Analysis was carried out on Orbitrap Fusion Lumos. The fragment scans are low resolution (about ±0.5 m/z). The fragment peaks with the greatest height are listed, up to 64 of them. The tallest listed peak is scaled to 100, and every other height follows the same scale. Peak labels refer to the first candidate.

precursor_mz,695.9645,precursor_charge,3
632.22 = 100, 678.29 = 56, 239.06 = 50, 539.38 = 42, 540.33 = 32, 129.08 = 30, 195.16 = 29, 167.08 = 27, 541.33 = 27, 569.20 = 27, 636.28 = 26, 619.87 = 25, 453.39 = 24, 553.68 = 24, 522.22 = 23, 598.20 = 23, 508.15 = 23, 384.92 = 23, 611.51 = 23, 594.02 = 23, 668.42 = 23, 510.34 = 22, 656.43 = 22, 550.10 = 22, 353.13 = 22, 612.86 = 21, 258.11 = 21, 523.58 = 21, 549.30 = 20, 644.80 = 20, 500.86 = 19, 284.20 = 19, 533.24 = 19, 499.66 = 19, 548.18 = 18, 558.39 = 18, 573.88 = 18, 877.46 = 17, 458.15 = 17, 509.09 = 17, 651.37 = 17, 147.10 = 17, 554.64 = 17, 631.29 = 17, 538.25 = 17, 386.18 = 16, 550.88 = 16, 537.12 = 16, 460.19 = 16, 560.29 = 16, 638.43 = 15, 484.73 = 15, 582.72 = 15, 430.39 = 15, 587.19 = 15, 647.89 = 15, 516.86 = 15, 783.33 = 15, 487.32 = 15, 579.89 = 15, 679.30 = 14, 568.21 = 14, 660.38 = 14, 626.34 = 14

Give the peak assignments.
147.10 is y1 | 540.33 is y4 | 668.42 is y5 | 783.33 is y6 | 239.06 is b2 | 353.13 is b3 | 569.20 is b5 | 129.08 is y1-H2O | 258.11 is y2-NH3 | 386.18 is y3-NH3 | 651.37 is y5-NH3 or b6-NH3

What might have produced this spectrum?
THNSEVEEDDM(ox)DKHQQK
Confidence: very high, 99%

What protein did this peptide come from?
Protein jagged-1 (Jag1, Q9QXX0), residues 1151 to 1167.